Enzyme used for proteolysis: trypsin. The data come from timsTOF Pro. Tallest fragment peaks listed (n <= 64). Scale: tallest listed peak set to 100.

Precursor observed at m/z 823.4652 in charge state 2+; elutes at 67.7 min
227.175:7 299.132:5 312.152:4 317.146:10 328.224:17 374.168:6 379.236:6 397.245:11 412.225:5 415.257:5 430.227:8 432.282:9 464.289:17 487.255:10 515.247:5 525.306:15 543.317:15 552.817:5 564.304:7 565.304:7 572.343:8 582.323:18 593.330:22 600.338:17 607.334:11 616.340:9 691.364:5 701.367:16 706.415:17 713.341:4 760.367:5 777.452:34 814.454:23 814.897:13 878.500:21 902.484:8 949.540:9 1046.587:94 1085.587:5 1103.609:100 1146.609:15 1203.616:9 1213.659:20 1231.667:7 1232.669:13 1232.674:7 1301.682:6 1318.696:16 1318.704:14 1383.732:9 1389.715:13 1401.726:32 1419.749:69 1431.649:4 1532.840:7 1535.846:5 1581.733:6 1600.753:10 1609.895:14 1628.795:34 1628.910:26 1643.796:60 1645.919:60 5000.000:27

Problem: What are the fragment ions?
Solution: 464.289 -> y4; 593.330 -> y5 +E; 706.415 -> y6 +I; 777.452 -> y7 +A; 878.500 -> y8 +T; 949.540 -> y9 +A; 1046.587 -> y10 +P; 1103.609 -> y11 +G; 1231.667 -> y12 +Q; 616.340 -> y12^2; 1318.696 -> y13 +S; 1419.749 -> y14 +T; 1532.840 -> y15 +I; 227.175 -> b2 +LI; 328.224 -> b3 +T; 415.257 -> b4 +S; 543.317 -> b5 +Q; 600.338 -> b6 +G; 1085.587 -> y11-H2O; 1213.659 -> y12-H2O; 607.334 -> y12-H2O^2; 1301.682 -> y13-NH3; 1401.726 -> y14-H2O; 701.367 -> y14-H2O^2; 397.245 -> b4-H2O; 525.306 -> b5-H2O; 582.323 -> b6-H2O; 572.343 -> a6; 814.454 -> precursor-H2O^2; 1645.919 -> precursor; 317.146 -> internal-TSQ; 374.168 -> internal-TSQG; 430.227 -> internal-ITSQ; 1232.674 -> y12 isotope

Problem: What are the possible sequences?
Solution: LITSQGPATAIEFGLK
Confidence: confident, 99%

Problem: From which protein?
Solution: DJ-1/PfpI domain-containing protein (XAT740_LOCUS40348, A0A815U8I6, Adineta ricciae), residues 200 to 215.